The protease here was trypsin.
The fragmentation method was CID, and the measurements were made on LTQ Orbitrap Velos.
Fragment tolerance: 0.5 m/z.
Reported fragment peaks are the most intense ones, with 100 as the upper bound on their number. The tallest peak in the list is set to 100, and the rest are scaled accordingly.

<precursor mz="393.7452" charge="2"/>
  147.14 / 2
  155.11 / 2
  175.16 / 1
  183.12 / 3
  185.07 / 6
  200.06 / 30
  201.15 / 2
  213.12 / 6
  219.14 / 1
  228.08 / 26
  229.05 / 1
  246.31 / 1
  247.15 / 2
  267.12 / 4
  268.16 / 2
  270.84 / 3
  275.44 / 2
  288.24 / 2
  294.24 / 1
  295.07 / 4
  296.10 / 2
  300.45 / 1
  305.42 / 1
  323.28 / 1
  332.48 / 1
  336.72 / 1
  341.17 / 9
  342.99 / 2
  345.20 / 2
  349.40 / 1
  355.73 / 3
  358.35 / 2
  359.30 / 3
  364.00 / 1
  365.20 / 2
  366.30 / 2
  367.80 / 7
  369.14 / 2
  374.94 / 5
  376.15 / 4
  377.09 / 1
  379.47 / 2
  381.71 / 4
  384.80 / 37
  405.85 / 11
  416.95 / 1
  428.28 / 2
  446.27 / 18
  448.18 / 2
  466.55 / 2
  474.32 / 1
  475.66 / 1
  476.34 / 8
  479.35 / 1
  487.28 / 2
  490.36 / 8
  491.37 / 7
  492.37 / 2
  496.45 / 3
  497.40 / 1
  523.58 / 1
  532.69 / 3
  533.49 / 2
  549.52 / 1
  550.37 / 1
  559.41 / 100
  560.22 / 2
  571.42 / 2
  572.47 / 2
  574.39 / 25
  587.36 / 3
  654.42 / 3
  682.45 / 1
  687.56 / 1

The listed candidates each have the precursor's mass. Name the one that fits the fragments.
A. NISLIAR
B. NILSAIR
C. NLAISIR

Choose B, NILSAIR.

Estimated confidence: 99%
Peak identities:
mz,ion
288.24,y2
359.30,y3
446.27,y4
559.41,y5
228.08,b2
341.17,b3
654.42,y6-H2O
200.06,a2
384.80,parent-H2O++
560.22,y5 iso1